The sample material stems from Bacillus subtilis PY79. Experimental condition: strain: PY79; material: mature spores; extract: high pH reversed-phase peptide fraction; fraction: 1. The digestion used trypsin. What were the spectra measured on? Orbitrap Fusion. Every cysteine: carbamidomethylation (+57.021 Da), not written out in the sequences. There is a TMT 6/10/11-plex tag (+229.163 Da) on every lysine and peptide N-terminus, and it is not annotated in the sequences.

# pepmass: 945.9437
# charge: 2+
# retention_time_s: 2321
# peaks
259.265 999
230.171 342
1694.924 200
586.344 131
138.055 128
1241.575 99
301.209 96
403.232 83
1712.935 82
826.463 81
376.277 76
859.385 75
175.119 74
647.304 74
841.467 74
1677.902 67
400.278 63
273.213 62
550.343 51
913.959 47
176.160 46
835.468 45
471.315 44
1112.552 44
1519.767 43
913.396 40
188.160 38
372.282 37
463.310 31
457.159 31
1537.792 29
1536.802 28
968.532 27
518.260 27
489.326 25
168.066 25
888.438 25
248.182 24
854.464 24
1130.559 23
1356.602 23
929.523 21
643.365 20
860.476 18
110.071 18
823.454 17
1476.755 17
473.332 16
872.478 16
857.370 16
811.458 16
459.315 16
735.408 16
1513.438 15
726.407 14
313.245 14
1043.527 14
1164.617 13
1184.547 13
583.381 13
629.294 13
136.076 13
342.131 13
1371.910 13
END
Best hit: AVADGM[Oxidation]IEPDEDVER [strong, 90%]
PTMs: oxidation on M6; Bonds covered: 10 of 14; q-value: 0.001; Organism: Bacillus subtilis; Measured neutral mass: 1889.873 Da; Stretches of unproven order: M6-E8, P9-D10, V13-E14
Interpreted peaks: 175.119 -> y1; 403.232 -> y3; 518.260 -> y4; 647.304 -> y5; 859.385 -> y7; 301.209 -> b1; 400.278 -> b2; 471.315 -> b3; 586.344 -> b4; 643.365 -> b5; 629.294 -> y5-H2O; 1184.547 -> y10-CH4SO; 1241.575 -> y11-CH4SO; 1356.602 -> y12-CH4SO; 726.407 -> b6-CH4SO; 968.532 -> b8-CH4SO; 273.213 -> a1; 372.282 -> a2; 913.959 -> precursor-CH4SO++; 342.131 -> internal-EPD; 457.159 -> internal-PDED; 230.171 -> intact tag